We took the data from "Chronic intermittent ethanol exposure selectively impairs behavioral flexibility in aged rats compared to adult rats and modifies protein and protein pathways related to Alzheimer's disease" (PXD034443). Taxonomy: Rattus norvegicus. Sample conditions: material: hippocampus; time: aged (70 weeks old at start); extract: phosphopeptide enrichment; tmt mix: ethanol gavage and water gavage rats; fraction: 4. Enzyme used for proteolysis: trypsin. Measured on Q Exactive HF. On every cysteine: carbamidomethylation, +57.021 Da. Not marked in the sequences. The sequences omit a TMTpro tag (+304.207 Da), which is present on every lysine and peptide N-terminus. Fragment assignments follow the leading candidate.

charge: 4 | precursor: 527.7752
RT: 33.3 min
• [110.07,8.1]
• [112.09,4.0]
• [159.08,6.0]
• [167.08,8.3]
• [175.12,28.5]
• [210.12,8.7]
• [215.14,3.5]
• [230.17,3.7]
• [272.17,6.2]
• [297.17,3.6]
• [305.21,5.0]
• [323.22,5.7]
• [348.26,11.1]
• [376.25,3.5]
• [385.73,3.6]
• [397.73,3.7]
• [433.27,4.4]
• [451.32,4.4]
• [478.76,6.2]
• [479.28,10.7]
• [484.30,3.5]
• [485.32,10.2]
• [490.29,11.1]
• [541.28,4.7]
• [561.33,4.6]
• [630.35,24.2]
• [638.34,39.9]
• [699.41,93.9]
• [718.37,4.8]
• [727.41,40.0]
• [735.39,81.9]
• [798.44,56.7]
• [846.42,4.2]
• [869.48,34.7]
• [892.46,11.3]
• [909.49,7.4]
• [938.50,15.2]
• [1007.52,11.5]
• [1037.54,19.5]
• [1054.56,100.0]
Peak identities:
immonium H: 110.07
immonium R-NH3: 112.09
int. AS: 159.08
int. S[-18.0106]P: 167.08
y1: 175.12
tag ion: 305.21
a1: 348.26
b1: 376.25
b2: 433.27
b3: 490.29
y4: 541.28
b4: 561.33
b5: 630.35
y5: 638.34
a6: 699.41
y6-NH3: 718.37
b6: 727.41
y6: 735.39
b7: 798.44
y7-NH3: 846.42
b8: 869.48
b9-H2O: 938.50
Peptide call: AGGAS[-18.0106]PAASSTTQPPTQHR (probable, 85%)
Modifications: dehydration on S5
Elemental formula: C82[13C]7H143N27[15N]2O30
Monoisotopic mass: 2107.0731 Da
Precursor error: -0.7 ppm
Matched intensity: 69%
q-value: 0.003
Protein: Interferon regulatory factor 2 binding protein 1 (Irf2bp1, D4AAZ8)
Organism: Rattus norvegicus
Order not fixed by the main ion series: S9-Q13, T16-H18